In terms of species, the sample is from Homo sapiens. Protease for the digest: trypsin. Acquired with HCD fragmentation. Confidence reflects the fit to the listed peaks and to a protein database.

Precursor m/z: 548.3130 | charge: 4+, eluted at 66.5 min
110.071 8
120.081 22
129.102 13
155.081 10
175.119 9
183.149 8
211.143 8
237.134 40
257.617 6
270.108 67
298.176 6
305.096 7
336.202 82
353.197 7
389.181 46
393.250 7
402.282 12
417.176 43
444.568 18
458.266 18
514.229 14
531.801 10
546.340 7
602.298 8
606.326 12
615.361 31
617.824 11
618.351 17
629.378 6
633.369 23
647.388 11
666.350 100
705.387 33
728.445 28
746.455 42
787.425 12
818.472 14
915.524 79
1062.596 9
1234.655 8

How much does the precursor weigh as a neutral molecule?
By the relation M = (m/z − 1.00728) × 4, M is 2189.223 Da.

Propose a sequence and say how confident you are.
VHVPISIIPGDFPLSSEVRK
P(correct): 0.99

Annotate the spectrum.
y3 = 402.282; y5 = 618.351; y6 = 705.387; y6^2+ = 353.197; y7 = 818.472; y8 = 915.524; y8^2+ = 458.266; y9 = 1062.596; y9^2+ = 531.801; y11^2+ = 617.824; y12^2+ = 666.350; y12^3+ = 444.568; b2 = 237.134; b3 = 336.202; b5 = 546.340; b6 = 633.369; b7 = 746.455; y1-H2O = 129.102; b6-H2O = 615.361; b7-H2O = 728.445; int. PG = 155.081; int. PI-CO = 183.149; int. PI = 211.143; int. PGD = 270.108; int. PIS = 298.176; int. PGDF = 417.176; int. PGDFP = 514.229; immonium H = 110.071; immonium F = 120.081

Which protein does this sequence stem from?
Spermatogenesis-associated protein 31D1 (SPATA31D1, Q6ZQQ2), residues 666 to 685; the same sequence is also encoded elsewhere (other genes: 2).